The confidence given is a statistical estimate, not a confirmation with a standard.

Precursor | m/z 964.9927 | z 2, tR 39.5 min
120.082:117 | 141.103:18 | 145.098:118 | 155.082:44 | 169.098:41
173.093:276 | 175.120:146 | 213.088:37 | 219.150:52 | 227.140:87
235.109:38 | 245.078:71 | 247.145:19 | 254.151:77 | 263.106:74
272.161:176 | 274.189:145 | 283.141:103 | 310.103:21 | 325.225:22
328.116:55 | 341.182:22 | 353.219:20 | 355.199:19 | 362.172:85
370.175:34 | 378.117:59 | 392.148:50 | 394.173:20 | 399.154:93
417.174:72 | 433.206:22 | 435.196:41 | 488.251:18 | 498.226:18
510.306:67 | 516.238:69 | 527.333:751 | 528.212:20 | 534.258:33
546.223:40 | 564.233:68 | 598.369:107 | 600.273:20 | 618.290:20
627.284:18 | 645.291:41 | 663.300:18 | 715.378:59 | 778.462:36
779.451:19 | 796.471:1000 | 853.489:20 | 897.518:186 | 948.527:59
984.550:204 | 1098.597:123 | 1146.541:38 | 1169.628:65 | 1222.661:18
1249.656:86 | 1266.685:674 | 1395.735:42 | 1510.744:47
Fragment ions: imm. F 120.082 | int. PA-CO 141.103 | a2 145.098 | b2-H2O 155.082 | int. PA 169.098 | b2 173.093 | y1 175.120 | int. VF-CO 219.150 | int. FD-CO 235.109 | int. DE 245.078 | int. VF 247.145 | b3-H2O 254.151 | int. FD 263.106 | b3 272.161 | y2 274.189 | int. PAN 283.141 | int. PGVV 353.219 | int. VFD 362.172 | int. PANS 370.175 | int. FDE 392.148 | int. AVFD 433.206 | y5-NH3 510.306 | y5 527.333 | b5 534.258 | y6 598.369 | b6-H2O 645.291 | b6 663.300 | y8-H2O 778.462 | y8-NH3 779.451 | y8 796.471 | y9 897.518 | y10 984.550 | y11 1098.597 | y12 1169.628 | y13-NH3 1249.656 | y13 1266.685 | y14 1395.735 | y15 1510.744
Top hit: TAVFDEPANSTPTAPGVVR [0.99]
Modifications: none
Precursor mass error: +3.6 ppm
Explained intensity: 84%
Species: Homo sapiens
Neutral mass: 1927.971 Da
Order not shown by the fragments: T1-A2, P12-T13, P15-V17

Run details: The sample was sourced from Homo sapiens. Fragmentation technique: HCD.